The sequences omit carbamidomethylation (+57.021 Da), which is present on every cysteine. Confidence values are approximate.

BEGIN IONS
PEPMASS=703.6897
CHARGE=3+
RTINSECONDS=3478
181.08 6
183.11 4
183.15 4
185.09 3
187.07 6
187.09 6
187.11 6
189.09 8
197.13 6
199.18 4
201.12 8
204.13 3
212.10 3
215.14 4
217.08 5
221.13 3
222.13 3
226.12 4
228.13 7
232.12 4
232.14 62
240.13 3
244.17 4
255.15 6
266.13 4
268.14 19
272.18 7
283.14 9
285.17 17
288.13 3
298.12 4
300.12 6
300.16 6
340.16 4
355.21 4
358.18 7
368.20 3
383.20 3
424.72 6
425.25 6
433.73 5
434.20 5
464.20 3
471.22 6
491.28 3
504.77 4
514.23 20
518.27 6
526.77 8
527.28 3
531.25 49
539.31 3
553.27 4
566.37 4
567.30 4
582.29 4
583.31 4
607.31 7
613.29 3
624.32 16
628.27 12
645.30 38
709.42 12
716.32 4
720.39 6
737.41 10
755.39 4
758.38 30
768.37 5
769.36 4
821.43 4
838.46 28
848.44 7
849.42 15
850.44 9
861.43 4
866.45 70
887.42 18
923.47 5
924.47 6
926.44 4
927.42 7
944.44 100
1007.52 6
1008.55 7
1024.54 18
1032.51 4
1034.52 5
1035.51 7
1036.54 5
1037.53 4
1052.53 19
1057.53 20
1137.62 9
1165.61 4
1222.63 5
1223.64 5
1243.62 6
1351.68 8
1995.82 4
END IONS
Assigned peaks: y2 232.14; y4 434.20; y5 531.25; y5++ 266.13; y6 645.30; y7 758.38; y8 887.42; y9 944.44; y10 1057.53; b2 285.17; b5 567.30; b6 624.32; b7 737.41; b8 866.45; b8++ 433.73; b9 1052.53; b9++ 526.77; b10 1165.61; b10++ 583.31; b11 1222.63; b12 1351.68; y5-NH3 514.23; y6-NH3 628.27; y9-H2O 926.44; y9-NH3 927.42; b2-NH3 268.14; b7-NH3 720.39; b8-H2O 848.44; b8-NH3 849.42; b8-H2O++ 424.72; b9-H2O 1034.52; b9-NH3 1035.51; a8 838.46; a9 1024.54; a10 1137.62; internal PS 185.09; internal GE 187.07; internal NP 212.10; internal IN 228.13; internal PGQ 283.14; internal PSN[Deamidated] 300.12; internal GLE 300.16; internal PGQG 340.16; b11 13C 1223.64
Candidate: QRPGQGLEWIGEINPSN[Deamidated]GR
Probability: 99%
Modified residues: deamidation on N17 | Formula: C90H141N29O30 | Theoretical neutral mass: 2108.0399 Da | Error: +3.5 ppm | Explained intensity: 72% | Measured neutral mass: 2108.047 Da | Residues the ladder does not order: Q1-R2, P3-Q5, S16-N17, G18-R19

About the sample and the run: The protease used was trypsin. Measured on Q Exactive (HCD).